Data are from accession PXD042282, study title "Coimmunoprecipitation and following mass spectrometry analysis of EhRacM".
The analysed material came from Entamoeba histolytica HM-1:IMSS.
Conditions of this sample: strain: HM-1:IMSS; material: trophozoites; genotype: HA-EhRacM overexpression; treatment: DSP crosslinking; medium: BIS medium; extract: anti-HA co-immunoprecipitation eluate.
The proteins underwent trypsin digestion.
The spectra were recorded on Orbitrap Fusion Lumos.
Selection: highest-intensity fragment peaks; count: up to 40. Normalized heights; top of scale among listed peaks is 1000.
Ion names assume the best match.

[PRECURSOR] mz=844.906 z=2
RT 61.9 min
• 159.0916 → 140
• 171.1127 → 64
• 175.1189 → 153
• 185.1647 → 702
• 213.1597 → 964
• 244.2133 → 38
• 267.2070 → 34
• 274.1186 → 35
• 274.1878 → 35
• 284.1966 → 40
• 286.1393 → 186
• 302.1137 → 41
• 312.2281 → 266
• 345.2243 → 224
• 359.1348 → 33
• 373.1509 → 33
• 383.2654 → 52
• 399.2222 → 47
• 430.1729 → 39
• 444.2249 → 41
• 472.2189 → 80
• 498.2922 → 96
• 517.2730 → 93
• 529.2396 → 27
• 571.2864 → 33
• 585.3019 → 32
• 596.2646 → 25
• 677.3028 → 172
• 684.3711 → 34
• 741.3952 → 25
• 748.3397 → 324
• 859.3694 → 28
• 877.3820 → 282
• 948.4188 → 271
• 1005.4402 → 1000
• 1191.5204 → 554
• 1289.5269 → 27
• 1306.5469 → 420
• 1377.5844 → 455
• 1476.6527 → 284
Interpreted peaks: 1005.4402 is y10, 213.1597 is b2, 185.1647 is a2, 1191.5204 is y11, 1377.5844 is y13, 1306.5469 is y12, 748.3397 is y7, 1476.6527 is y14, 877.3820 is y8, 948.4188 is y9, 312.2281 is b3, 345.2243 is y3, 286.1393 is int(VAD), 677.3028 is y6, 175.1189 is y1, 159.0916 is W immonium, 498.2922 is b5, 517.2730 is y5, 472.2189 is int(VADW), 171.1127 is int(VA), 383.2654 is b4, 399.2222 is int(IVAD), 302.1137 is int(DW), 284.1966 is int(IVA), 430.1729 is int(ADWG), 274.1878 is y2, 274.1186 is int(DW-28), 684.3711 is b6, 359.1348 is int(DWG), 373.1509 is int(ADW), 859.3694 is y8-18, 1289.5269 is y12-17, 741.3952 is b7, 596.2646 is y11^2+
Peptide: VIVADWGAEAC[Carbamidomethyl]GDAVR - near certain, 99%
Molecular formula: C72H113N21O24S; Monoisotopic mass: 1687.7988 Da; Intensity explained: 97%; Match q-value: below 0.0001; Taxon: Entamoeba histolytica